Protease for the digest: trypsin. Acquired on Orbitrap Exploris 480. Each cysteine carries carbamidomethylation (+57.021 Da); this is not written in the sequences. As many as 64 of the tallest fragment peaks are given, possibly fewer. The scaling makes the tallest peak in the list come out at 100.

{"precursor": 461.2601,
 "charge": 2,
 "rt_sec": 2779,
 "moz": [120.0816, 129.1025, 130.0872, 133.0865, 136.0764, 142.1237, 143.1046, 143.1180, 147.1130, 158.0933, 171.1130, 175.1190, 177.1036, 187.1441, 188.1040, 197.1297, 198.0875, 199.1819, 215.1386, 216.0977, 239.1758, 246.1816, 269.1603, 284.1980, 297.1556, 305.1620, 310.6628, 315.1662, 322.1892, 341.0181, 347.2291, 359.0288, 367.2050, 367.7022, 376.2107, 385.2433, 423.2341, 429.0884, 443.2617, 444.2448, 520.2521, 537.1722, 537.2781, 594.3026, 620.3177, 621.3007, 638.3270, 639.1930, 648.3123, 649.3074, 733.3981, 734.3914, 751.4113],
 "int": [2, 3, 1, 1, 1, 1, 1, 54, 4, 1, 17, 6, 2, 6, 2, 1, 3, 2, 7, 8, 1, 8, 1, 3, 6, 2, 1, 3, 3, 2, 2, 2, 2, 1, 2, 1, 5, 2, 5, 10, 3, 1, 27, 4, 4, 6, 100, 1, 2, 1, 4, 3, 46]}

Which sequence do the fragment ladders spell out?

The precursor at m/z 461.2601, charge 2+, has a neutral mass of 920.506 Da.

Reading from the C-terminal end, the y series starts at water plus a proton (19.018):
y1 175.1190: +156.1012 = R
y2 322.1892: +147.0702 = F
y3 423.2341: +101.0449 = T
y4 537.2781: +114.0440 = N
y5 638.3270: +101.0489 = T
y6 751.4113: +113.0843 = L/I
The whole peptide (MH+) lies 170.10 above the last y ion, matching a gap, perhaps A + V, or G + L/I

b series | from N-terminus | start H+ (1.007):
b2 171.1130: +170.1057 = a gap, perhaps A + V, or G + L/I
b3 284.1980: +113.0850 = L/I
b4 385.2433: +101.0453 = T

Sequence with mass gaps: [170.1057 Da]LTNTFR. Leu and Ile weigh the same, so both are written L.

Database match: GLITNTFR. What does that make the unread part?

170.1057 = GL (calculated 170.106)
Whole peptide: calculated 920.508 Da, measured 920.506.

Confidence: near certain, 99%
Ion assignments: 120.0816 (immonium F), 143.1180 (a(2)+), 158.0933 (y(1)-NH3+), 171.1130 (b(2)+), 175.1190 (y(1)+), 187.1441 (IT-CO internal), 188.1040 (TN-CO internal), 197.1297 (IT-H2O internal), 198.0875 (TN-H2O internal), 215.1386 (IT internal), 216.0977 (TN internal), 284.1980 (b(3)+), 305.1620 (y(2)-NH3+), 310.6628 (y(5)-H2O++), 322.1892 (y(2)+), 367.2050 (y(6)-H2O++), 376.2107 (y(6)++), 385.2433 (b(4)+), 423.2341 (y(3)+), 520.2521 (y(4)-NH3+), 537.2781 (y(4)+), 620.3177 (y(5)-H2O+), 621.3007 (y(5)-NH3+), 638.3270 (y(5)+), 733.3981 (y(6)-H2O+), 734.3914 (y(6)-NH3+), 751.4113 (y(6)+)